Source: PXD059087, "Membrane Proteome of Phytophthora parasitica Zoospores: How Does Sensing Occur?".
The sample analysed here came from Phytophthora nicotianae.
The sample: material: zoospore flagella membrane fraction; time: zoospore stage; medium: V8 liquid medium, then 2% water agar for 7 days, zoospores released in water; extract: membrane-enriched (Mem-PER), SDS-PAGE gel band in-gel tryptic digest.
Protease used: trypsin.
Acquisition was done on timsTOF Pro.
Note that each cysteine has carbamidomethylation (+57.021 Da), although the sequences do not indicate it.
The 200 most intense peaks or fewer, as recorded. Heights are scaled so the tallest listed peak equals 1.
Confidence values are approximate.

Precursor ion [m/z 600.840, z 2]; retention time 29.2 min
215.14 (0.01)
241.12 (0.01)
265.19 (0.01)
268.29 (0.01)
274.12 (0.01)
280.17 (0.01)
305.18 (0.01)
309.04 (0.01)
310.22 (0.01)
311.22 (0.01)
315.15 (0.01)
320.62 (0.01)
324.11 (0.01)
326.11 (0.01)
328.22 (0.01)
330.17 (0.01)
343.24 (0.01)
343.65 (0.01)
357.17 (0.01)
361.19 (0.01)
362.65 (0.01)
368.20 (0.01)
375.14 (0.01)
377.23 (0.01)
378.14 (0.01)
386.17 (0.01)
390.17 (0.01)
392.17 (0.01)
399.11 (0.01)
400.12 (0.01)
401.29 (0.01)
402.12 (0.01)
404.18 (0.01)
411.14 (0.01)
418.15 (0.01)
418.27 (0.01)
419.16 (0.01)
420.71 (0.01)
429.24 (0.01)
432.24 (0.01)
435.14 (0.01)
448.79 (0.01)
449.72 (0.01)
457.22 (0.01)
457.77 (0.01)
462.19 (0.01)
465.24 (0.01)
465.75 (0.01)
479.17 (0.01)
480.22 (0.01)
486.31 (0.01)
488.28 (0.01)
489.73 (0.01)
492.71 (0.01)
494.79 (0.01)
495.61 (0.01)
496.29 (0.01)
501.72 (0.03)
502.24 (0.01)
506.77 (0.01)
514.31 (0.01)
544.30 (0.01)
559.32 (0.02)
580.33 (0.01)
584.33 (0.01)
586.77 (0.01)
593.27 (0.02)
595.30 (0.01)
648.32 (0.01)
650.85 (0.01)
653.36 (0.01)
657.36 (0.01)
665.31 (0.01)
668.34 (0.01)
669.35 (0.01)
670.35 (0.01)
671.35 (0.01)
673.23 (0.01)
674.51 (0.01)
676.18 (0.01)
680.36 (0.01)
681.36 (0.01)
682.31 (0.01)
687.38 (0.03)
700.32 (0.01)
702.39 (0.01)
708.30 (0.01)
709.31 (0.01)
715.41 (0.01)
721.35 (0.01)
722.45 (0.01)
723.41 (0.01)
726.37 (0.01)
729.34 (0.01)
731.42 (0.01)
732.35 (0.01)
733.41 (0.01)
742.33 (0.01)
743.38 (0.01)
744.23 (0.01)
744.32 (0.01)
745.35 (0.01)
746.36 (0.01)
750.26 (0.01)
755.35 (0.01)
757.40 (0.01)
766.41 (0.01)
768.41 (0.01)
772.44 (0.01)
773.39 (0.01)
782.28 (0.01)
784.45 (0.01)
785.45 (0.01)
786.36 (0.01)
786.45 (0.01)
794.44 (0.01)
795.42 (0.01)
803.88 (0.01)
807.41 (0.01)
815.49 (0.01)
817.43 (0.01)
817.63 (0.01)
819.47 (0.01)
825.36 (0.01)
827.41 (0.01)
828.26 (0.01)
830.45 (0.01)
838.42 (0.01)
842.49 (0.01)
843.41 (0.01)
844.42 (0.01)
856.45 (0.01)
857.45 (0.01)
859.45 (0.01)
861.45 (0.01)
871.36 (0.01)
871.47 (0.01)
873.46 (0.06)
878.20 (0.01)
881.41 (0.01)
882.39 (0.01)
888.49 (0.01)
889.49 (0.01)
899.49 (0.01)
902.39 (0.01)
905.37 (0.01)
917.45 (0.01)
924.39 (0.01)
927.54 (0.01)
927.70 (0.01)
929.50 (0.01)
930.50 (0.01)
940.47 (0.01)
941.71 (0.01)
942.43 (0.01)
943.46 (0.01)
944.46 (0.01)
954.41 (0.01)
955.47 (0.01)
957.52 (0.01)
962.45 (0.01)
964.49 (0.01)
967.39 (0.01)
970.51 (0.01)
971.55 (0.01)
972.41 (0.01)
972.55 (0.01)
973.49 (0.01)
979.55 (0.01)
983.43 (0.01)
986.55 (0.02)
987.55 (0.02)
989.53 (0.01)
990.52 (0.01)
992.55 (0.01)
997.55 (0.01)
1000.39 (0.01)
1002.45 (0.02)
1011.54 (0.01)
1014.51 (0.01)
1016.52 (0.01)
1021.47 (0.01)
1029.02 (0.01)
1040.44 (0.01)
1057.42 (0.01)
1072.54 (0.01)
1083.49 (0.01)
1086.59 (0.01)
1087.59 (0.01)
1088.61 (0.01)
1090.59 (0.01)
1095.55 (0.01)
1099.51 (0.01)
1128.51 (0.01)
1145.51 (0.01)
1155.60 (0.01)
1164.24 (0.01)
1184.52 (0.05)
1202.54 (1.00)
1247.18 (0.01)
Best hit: LTLWQAANVGK (probable)
Modified residues: none | Elemental formula: C55H89N15O15 | Measured neutral mass: 1199.665 Da | Residues the ladder does not order: N8-V9, G10-K11
Peak assignments:
215.14 → b2+
280.17 → y6++
310.22 → b3-H2O+
486.31 → a4+
488.28 → y5+
496.29 → b4-H2O+
514.31 → b4+
544.30 → y10++
559.32 → y6+
670.35 → y7-NH3+
671.35 → y7-NH3+ 13C
687.38 → y7+
766.41 → b7-H2O+
784.45 → b7+
785.45 → b7+ 13C
786.45 → b7+ 13C2
873.46 → y8+
979.55 → b9-H2O+
986.55 → y9+
987.55 → y9+ 13C
997.55 → b9+